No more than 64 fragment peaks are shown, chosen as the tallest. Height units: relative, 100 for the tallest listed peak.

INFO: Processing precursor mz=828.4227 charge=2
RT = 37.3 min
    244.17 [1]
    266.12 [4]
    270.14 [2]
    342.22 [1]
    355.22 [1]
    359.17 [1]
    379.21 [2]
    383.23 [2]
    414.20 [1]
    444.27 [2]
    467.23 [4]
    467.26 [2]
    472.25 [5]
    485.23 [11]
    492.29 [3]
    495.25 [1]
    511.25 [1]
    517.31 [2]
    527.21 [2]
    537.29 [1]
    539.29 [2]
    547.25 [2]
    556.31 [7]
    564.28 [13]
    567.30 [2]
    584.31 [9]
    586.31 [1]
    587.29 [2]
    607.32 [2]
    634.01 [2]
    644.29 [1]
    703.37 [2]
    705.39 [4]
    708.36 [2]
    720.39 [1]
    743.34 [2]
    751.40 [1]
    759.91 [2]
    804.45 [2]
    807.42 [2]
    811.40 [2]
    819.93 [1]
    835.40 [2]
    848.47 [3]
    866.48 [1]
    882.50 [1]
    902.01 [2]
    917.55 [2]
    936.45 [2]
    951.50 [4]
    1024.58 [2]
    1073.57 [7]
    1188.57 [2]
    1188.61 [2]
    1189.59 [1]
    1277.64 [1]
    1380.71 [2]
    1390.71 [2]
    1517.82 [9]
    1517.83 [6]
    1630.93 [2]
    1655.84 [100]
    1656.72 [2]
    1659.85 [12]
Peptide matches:
1) HQLIDLTGVDYPER (0.90)
Modifications: none
Monoisotopic mass: 1654.8315 Da
Precursor mass error: -0.4 ppm
Matched intensity: 48%
Backbone bonds with an ion: 7 of 13
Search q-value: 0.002
Source protein: NADH-quinone oxidoreductase subunit C (nuoC, Q9A6X2)
Location: 54-67
Cleavage: one end was not made by the enzyme
Peak assignments: 1655.84 precursor, 564.28 y4, 266.12 b2, 492.29 b4, 607.32 b5, 835.40 y7, 547.25 y4-NH3, 936.45 y8, 379.21 b3, 1390.71 y12, 703.37 b6-NH3, 720.39 b6, 1277.64 y11

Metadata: The sample originates from Caulobacter vibrioides NA1000. The sample: strain: NA1000; medium: PYE. Protein cleavage by trypsin. The experiment used timsTOF Pro as its mass spectrometer.